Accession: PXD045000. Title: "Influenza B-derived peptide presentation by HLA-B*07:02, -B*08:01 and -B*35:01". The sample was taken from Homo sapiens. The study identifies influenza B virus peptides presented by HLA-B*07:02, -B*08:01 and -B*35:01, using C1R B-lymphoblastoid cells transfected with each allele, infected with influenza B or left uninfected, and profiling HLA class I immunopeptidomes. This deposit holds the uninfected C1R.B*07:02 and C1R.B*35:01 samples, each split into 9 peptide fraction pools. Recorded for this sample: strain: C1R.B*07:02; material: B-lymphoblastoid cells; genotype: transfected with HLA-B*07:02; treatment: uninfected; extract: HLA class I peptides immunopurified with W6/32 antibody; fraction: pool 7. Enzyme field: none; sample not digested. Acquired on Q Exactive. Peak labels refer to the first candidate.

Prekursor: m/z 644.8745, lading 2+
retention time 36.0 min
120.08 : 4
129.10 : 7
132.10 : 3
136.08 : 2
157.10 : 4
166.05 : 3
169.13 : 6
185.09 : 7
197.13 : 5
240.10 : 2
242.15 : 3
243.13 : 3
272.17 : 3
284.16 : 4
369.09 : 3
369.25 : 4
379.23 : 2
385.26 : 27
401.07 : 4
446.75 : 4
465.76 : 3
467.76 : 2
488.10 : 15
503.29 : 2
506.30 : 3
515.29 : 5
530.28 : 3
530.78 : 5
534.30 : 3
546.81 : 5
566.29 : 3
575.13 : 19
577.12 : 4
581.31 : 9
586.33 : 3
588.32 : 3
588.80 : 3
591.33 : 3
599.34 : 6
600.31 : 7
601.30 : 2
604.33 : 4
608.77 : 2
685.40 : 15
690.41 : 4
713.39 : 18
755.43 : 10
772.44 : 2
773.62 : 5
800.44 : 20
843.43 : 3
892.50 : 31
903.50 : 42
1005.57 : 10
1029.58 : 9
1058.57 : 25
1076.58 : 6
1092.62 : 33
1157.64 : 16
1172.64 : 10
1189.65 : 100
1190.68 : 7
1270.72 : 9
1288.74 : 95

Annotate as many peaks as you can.
ion	m/z
y1	132.10
y5	599.34
y6	755.43
y7	892.50
y7^2	446.75
y8	1005.57
y8^2	503.29
y9	1092.62
y9^2	546.81
y10	1189.65
b2	197.13
b3	284.16
b5	534.30
b6	690.41
b9	1029.58
b9^2	515.29
b10	1157.64
y2-H2O	242.15
y2-NH3	243.13
y10-NH3	1172.64
y10-H2O^2	586.33
b4-H2O	379.23
a2	169.13
precursor	1288.74
int PS-CO	157.10
int PS	185.09
int PSIHR	591.33

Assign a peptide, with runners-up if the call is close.
VPSIHRPLEQL [0.99]